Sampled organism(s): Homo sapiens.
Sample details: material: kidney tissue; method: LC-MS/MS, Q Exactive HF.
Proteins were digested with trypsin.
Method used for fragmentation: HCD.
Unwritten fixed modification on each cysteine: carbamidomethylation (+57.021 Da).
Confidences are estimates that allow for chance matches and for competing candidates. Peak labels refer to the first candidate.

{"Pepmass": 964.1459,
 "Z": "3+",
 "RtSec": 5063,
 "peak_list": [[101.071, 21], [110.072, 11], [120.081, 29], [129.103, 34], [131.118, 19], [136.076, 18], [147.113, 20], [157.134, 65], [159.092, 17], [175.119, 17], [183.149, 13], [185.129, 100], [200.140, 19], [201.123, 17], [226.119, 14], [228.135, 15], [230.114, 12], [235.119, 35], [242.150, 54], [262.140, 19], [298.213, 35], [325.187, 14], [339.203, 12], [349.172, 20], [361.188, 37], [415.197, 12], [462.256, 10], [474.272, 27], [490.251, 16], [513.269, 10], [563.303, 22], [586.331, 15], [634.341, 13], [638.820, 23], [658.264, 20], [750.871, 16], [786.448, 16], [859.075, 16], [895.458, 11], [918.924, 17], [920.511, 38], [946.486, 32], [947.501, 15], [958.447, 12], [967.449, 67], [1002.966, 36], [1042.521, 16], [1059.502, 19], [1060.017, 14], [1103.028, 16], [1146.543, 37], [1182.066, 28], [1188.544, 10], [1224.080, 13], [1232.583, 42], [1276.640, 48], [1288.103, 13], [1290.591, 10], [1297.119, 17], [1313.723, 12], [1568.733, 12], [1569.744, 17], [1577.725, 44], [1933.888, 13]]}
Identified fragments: y1 +K at 147.113; y2 +D at 262.140; y3 +S at 349.172; y4 +I at 462.256; y5 +T at 563.303; y6 +A at 634.341; y8 +NF at 895.458; y9 +F at 1042.521; y11 +PH at 1276.640; y11++ at 638.820; y13 +YE at 1568.733; y15++ +HM at 918.924; y16 +P at 1933.888; y16++ at 967.449; y17++ +A at 1002.966; y18++ +L at 1059.502; y19++ +S at 1103.028; y20++ +S at 1146.543; y21++ +A at 1182.066; y22++ +T at 1232.583; b2 +AL at 185.129; b3 +L at 298.213; y1-H2O at 129.103; y16-H2O++ at 958.447; y22-NH3++ at 1224.080; y23-NH3++ at 1288.103; a2 at 157.134; int. SL at 201.123; int. QT at 230.114; int. PH at 235.119; int. LQ at 242.150; int. PHMYE at 658.264; imm. Q at 101.071; imm. H at 110.072; imm. F at 120.081; imm. Y at 136.076; y13 isotope at 1569.744
Interpretation: ALLQTASSLAPHMYEPHFNFATISDK picked at isotope +1 [90%]
PTMs: none; Elemental formula: C131H197N33O39S; Intensity explained: 67%; Backbone bonds with an ion: 20 of 25; From protein: Tetratricopeptide repeat protein 8 (TTC8, Q8TAM2); Location: 478-503; Taxon: Homo sapiens; Neutral mass: 2889.416 Da (M+1 peak); Residues the ladder does not order: A1-L2, H12-M13, Y14-E15, P16-H17, N19-F20